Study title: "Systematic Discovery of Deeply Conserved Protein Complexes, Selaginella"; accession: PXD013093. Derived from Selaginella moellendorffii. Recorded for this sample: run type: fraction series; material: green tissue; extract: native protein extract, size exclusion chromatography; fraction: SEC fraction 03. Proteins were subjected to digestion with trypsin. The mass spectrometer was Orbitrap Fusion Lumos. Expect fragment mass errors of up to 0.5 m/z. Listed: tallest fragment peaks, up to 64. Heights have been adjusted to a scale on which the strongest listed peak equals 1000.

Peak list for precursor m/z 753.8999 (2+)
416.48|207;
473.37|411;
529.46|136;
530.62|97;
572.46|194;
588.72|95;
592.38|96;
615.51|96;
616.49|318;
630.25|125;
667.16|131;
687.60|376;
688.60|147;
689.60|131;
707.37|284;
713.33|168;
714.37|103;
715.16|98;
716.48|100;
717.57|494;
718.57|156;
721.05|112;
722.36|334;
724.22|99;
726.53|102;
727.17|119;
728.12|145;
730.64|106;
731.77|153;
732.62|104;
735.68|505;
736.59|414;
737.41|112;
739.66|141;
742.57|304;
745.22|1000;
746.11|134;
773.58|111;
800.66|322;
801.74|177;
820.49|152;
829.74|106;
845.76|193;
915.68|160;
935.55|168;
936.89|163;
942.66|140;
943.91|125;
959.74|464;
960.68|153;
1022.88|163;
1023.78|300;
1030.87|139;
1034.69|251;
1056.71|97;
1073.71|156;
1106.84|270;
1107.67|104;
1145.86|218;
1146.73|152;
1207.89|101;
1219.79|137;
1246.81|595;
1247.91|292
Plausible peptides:
1. LGETFNQTSIQLR (0.99)
Mods: none
Elemental formula: C65H107N19O22
Calculated mass: 1505.7838 Da
Error: +1.0 ppm
Explained intensity: 30%
Cleavages seen: 9 of 12
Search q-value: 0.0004
Measured neutral mass: 1505.785 Da
Order not fixed by the main ion series: L1-E3, L12-R13
Assigned peaks:
416.48|207 y3;
473.37|411 unknown;
529.46|136 y4;
530.62|97 unknown;
572.46|194 unknown;
588.72|95 unknown;
592.38|96 unknown;
615.51|96 unknown;
616.49|318 y5;
630.25|125 unknown;
667.16|131 unknown;
687.60|376 unknown;
688.60|147 unknown;
689.60|131 unknown;
707.37|284 unknown;
713.33|168 unknown;
714.37|103 unknown;
715.16|98 unknown;
716.48|100 unknown;
717.57|494 y6;
718.57|156 y6 isotope;
721.05|112 unknown;
722.36|334 unknown;
724.22|99 unknown;
726.53|102 unknown;
727.17|119 unknown;
728.12|145 unknown;
730.64|106 unknown;
731.77|153 unknown;
732.62|104 unknown;
735.68|505 unknown;
736.59|414 unknown;
737.41|112 unknown;
739.66|141 unknown;
742.57|304 unknown;
745.22|1000 parent-H2O++;
746.11|134 unknown;
773.58|111 b7-NH3;
800.66|322 unknown;
801.74|177 unknown;
820.49|152 unknown;
829.74|106 unknown;
845.76|193 y7;
915.68|160 unknown;
935.55|168 unknown;
936.89|163 unknown;
942.66|140 y8-NH3;
943.91|125 unknown;
959.74|464 y8;
960.68|153 unknown;
1022.88|163 unknown;
1023.78|300 unknown;
1030.87|139 unknown;
1034.69|251 unknown;
1056.71|97 unknown;
1073.71|156 b10-H2O;
1106.84|270 y9;
1107.67|104 y9 isotope;
1145.86|218 unknown;
1146.73|152 unknown;
1207.89|101 y10;
1219.79|137 b11;
1246.81|595 unknown;
1247.91|292 unknown